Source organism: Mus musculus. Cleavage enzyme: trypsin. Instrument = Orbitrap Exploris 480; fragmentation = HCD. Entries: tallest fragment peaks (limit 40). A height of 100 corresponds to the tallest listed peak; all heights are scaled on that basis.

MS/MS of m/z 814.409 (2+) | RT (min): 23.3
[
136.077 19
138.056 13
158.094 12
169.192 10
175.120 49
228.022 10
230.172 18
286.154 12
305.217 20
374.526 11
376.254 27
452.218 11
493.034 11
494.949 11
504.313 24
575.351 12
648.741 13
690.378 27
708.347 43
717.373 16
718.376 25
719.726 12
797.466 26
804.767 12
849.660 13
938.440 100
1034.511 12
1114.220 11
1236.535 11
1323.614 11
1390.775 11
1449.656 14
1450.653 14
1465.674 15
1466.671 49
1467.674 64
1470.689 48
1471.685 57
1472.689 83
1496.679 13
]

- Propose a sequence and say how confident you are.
  [+304.2071]-AQADTEGGYQQR (confident)

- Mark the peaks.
  938.440 is y8 | 175.120 is y1 | 708.347 is y6 | 376.254 is b1 | 690.378 is b4 | 504.313 is b2 | 305.217 is tag ion | 136.077 is imm Y | 575.351 is b3 | 158.094 is y1-NH3 | 286.154 is y2-NH3 | 1034.511 is b8

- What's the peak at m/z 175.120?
  The m/z 175.120 peak is y1, meaning the last residue (R), charge 1+.

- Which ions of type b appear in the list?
  b1, b2, b3, b4 and b8.